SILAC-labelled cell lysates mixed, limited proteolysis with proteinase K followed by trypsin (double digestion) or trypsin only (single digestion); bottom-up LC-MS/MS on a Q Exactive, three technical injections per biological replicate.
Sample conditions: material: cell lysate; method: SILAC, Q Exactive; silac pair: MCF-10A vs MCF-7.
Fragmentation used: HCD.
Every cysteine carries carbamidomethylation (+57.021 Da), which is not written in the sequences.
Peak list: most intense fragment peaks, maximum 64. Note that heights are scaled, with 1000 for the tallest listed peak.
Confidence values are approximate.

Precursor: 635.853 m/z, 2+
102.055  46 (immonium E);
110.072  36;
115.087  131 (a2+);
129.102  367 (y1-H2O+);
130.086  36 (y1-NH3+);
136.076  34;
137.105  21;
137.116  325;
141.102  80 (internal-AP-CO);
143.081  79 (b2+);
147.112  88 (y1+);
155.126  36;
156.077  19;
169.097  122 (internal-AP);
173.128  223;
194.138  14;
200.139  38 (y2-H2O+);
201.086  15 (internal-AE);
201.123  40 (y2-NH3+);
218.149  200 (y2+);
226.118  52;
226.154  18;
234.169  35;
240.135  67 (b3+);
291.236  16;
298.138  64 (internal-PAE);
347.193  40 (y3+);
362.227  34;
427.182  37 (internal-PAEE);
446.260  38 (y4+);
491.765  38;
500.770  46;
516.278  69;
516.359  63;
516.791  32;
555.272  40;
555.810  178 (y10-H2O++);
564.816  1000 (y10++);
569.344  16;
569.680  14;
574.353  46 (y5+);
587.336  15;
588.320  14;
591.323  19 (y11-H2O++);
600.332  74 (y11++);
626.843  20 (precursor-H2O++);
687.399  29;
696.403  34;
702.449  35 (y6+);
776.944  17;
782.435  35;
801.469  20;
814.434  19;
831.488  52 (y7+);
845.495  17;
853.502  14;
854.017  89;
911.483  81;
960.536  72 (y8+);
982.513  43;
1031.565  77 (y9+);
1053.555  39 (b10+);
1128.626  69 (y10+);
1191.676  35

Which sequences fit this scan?
AAPAEEKKVEAK
Certainty: 0.99

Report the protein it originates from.
Large ribosomal subunit protein P1 (RPLP1, P05386), residues 86 to 97.

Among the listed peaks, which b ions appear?
b2, b3 and b10.

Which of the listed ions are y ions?
y1, y2, y3, y4, y5, y6, y7, y8, y9, y10 and y11.